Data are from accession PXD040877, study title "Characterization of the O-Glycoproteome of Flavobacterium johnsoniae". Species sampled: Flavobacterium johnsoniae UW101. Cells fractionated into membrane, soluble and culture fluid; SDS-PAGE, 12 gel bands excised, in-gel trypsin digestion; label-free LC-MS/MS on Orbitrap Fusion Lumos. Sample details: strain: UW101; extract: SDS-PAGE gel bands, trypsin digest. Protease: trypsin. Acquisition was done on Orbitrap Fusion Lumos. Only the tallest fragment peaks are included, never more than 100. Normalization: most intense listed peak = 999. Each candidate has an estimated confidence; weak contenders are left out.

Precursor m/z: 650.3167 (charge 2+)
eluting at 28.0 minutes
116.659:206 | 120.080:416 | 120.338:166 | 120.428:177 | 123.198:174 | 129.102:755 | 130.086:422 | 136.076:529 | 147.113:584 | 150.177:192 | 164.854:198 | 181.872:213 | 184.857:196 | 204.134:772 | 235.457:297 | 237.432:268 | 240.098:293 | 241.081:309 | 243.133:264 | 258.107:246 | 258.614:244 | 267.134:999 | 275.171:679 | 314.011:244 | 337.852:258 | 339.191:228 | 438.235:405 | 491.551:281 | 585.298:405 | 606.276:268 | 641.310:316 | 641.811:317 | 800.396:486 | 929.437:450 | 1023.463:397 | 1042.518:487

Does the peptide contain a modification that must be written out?
No, there is none to report.

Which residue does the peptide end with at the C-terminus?
Lysine, written K.

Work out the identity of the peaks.
204.134 [y2]; 129.102 [y1-18]; 275.171 [y3]; 147.113 [y1]; 136.076 [Imm-Y]; 1042.518 [y9]; 800.396 [y7]; 929.437 [y8]; 130.086 [y1-17]; 120.080 [Imm-F]; 585.298 [y5]; 438.235 [y4]; 641.811 [precursor-18^2 13C]; 641.310 [precursor-18^2]; 241.081 [b2-17]; 240.098 [b2-18]; 243.133 [int(EI)]; 258.107 [b2]

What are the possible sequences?
- QEIENTFYAGK - 0.99